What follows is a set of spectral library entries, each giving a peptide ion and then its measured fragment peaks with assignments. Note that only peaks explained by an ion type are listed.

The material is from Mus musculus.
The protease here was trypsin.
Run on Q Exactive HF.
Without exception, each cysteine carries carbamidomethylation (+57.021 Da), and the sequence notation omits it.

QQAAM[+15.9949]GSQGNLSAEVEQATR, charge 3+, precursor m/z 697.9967
[101.071] 29 [a1]
[102.055] 14 [immonium E]
[175.119] 44 [y1]
[201.123] 14 [LS internal]
[240.097] 30 [b2-NH3]
[257.124] 13 [b2]
[276.166] 20 [y2]
[311.134] 28 [b3-NH3]
[347.203] 22 [y3]
[382.172] 21 [b4-NH3]
[475.261] 28 [y4]
[529.208] 16 [b5-NH3]
[604.305] 54 [y5]
[703.373] 47 [y6]
[832.416] 43 [y7]
[903.454] 68 [y8]
[971.396] 13 [b10-H2O]
[989.402] 15 [b10]
[990.486] 100 [y9]
Probability: 0.99

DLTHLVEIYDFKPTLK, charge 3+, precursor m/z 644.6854
[102.055] 13 [immonium E]
[110.071] 25 [immonium H]
[120.081] 29 [immonium F]
[129.102] 71 [y1-H2O]
[130.086] 29 [y1-NH3]
[136.076] 100 [immonium Y]
[147.113] 27 [y1]
[201.123] 40 [a2]
[229.118] 24 [b2]
[239.115] 15 [TH internal]
[251.150] 10 [HL internal]
[279.096] 9 [YD internal]
[352.197] 13 [LTH internal]
[367.234] 19 [y6(2+)]
[440.287] 10 [y4-H2O]
[458.297] 64 [y4]
[467.221] 18 [b4]
[506.277] 11 [y8(2+)]
[580.309] 36 [b5]
[586.389] 13 [y5]
[679.378] 25 [b6]
[733.465] 19 [y6]
[808.420] 58 [b7]
[848.486] 28 [y7]
[921.508] 27 [b8]
[1011.551] 22 [y8]
Probability: 0.99

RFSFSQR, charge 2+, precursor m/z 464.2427
[101.071] 5 [immonium Q]
[112.087] 16 [immonium R-NH3]
[120.081] 24 [immonium F]
[157.108] 14 [y1-H2O]
[158.092] 12 [y1-NH3]
[175.119] 42 [y1]
[286.150] 6 [y2-NH3]
[391.208] 6 [b3]
[455.236] 13 [p-H2O(2+)]
[455.729] 100 [p-NH3(2+)]
[510.281] 10 [a4]
[537.277] 5 [y4]
[538.276] 15 [b4]
[624.309] 23 [y5]
[725.371] 11 [a6]
[753.368] 17 [b6]
[771.376] 35 [y6]
Probability: 0.99

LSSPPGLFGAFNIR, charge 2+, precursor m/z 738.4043
[120.081] 7 [immonium F]
[143.118] 5 [GL-CO internal]
[155.081] 6 [PG internal]
[157.097] 17 [SP-CO internal]
[167.081] 2 [SP-H2O internal]
[171.113] 2 [GL internal]
[175.119] 8 [y1]
[183.113] 4 [b2-H2O]
[185.092] 9 [SP internal]
[201.123] 5 [b2]
[252.134] 5 [PPG internal]
[268.164] 7 [PGL internal]
[270.145] 6 [b3-H2O]
[288.203] 2 [y2]
[546.303] 22 [y10(2+)]
[549.314] 4 [y4]
[594.829] 100 [y11(2+)]
[620.349] 2 [y5]
[629.341] 4 [y12-H2O(2+)]
[677.375] 16 [y6]
[824.439] 25 [y7]
[937.529] 4 [y8]
[994.540] 12 [y9]
[1091.600] 48 [y10]
[1188.639] 6 [y11]
Probability: 0.99